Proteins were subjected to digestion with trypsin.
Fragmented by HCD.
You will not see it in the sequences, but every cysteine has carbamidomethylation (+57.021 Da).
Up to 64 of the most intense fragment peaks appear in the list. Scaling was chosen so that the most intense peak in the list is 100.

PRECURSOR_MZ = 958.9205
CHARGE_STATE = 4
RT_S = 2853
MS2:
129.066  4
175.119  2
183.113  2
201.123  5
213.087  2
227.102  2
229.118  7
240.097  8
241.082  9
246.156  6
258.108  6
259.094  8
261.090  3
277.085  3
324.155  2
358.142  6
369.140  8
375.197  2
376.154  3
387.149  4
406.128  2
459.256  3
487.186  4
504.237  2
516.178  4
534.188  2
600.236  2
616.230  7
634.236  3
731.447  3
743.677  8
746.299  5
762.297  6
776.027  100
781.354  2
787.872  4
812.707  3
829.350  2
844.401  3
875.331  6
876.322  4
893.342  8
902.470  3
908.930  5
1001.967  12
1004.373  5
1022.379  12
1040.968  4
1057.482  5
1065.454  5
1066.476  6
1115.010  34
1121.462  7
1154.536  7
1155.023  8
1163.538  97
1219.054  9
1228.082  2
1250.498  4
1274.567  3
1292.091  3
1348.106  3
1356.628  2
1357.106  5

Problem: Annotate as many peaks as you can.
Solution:
175.119  y1
246.156  y2
375.197  y3
504.237  y4
902.470  y7
787.872  y13^2
844.401  y14^2
908.930  y15^2
1001.967  y17^2
1066.476  y18^2
1115.010  y19^2
743.677  y19^3
1163.538  y20^2
776.027  y20^3
1292.091  y22^2
1356.628  y23^2
229.118  b2
376.154  b3
634.236  b5
762.297  b6
893.342  b7
1022.379  b8
1121.462  b9
1250.498  b10
1057.482  y18-H2O^2
1154.536  y20-H2O^2
1155.023  y20-NH3^2
1219.054  y21-NH3^2
1348.106  y23-NH3^2
358.142  b3-H2O
487.186  b4-H2O
616.230  b5-H2O
875.331  b7-H2O
876.322  b7-NH3
1004.373  b8-H2O
201.123  a2
227.102  PE internal
240.097  EQ-H2O internal
241.082  EE-H2O internal
258.108  EQ internal
259.094  EE internal
261.090  ME internal
277.085  M(ox)E internal
324.155  PPE internal
369.140  EEQ-H2O internal
387.149  EEQ internal
406.128  M(ox)EE internal
534.188  M(ox)EEQ internal

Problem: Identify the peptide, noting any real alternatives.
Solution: EVM(ox)EEQMEVEEQPPEGEEIEVAEEDRLEEEAR (0.99)

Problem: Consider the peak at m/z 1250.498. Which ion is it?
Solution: m/z 1250.498 = b10; the first 10 residues (EVMEEQMEVE), charge 1+.